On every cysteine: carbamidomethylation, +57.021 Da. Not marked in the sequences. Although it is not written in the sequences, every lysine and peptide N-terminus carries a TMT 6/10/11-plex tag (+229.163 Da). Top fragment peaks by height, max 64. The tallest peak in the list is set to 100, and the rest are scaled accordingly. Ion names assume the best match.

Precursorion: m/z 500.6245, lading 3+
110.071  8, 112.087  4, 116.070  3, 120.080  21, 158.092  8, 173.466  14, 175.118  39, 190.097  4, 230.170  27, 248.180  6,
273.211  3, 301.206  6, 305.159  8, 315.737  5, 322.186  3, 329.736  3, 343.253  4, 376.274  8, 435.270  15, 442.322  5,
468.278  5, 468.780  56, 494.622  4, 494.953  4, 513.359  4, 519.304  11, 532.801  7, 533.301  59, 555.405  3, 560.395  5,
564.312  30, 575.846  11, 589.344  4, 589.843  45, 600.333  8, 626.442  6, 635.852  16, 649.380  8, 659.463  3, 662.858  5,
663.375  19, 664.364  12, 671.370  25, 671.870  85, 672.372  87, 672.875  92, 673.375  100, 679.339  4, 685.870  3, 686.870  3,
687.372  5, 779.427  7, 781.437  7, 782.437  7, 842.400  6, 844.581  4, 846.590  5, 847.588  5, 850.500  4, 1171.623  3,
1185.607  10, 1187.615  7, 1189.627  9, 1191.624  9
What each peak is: Imm-R-NH3 112.087, Imm-F 120.080, y1-NH3 158.092, y1 175.118, tag ion 230.170, a1 273.211, b1 301.206, y2-NH3 305.159, y2 322.186, b2++ 329.736, y3 435.270, b4++ 468.780, prec-H2O+++ 494.622, prec-NH3+++ 494.953, b5++ 533.301, y4 564.312, b6++ 589.843, y7++ 600.333, b7++ 663.375, y5 679.339, y6 842.400
Likeliest peptide: AKYDELFR
Posterior probability: 0.99
Modifications: only the fixed ones | Intensity explained: 37% | Protein: Actin cytoskeleton-regulatory complex protein PAN1 (CTHT_0023240, G0S4R3) | Location: 438-445 | Taxon: Chaetomium thermophilum | Stretches of unproven order: none

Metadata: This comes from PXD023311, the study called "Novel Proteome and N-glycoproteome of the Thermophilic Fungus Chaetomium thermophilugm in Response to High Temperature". The sample material stems from Thermochaetoides thermophila. Sample conditions: strain: CGMCC 3.17990; material: mycelium; medium: CCM medium; time: 3 days growth; temperature: 30, 50 and 55 °C mixed in one TMT set; fraction: 11. The proteins had been digested by trypsin. The spectra come from Q Exactive Plus, and fragmentation was by HCD.